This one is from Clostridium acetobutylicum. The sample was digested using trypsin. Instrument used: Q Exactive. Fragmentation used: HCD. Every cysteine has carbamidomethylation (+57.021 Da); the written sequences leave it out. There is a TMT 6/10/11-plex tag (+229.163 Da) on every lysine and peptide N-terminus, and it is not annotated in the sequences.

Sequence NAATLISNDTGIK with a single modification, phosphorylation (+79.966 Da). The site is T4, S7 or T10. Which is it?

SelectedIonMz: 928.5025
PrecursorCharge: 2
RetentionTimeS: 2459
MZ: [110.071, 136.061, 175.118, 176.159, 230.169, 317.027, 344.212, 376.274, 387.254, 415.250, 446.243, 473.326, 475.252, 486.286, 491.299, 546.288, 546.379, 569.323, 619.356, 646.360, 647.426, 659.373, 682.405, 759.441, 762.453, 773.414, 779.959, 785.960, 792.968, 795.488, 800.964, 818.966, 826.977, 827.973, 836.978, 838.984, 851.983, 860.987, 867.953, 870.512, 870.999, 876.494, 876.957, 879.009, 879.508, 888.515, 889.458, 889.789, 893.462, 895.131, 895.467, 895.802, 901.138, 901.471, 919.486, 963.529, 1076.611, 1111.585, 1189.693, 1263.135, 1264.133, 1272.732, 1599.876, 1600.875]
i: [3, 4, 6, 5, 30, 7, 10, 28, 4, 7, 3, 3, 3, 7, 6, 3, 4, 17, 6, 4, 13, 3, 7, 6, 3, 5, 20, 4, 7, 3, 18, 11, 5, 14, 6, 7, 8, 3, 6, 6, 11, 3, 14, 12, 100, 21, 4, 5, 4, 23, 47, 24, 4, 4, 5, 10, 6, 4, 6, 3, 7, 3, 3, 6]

The peptide is NAAT[Phospho]LISNDTGIK, with the modification on T4. T4 accounts for y7+ at 963.529, y8+ at 1076.611 and y9+ at 1189.693, which S7 cannot do. Looking at y4+ at 647.426, y7+ at 963.529 and y8+ at 1076.611, the match is with T4, not with T10.

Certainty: 99%
Peak labels:
- whole tag, 230.17
- b1+, 344.21
- y1+, 376.27
- a2+, 387.25
- b2+, 415.25
- b3+, 486.29
- y3+, 546.38
- b4-H3PO4+, 569.32
- y4+, 647.43
- b5-H3PO4+, 682.41
- y5+, 762.45
- b6-H3PO4+, 795.49
- y6+, 876.49
- p-H3PO4++, 879.51
- b6+, 893.46
- p-H2O++, 919.49
- y7+, 963.53
- y8+, 1076.61
- b9-H3PO4+, 1111.59
- y9+, 1189.69
- y10-H3PO4+, 1272.73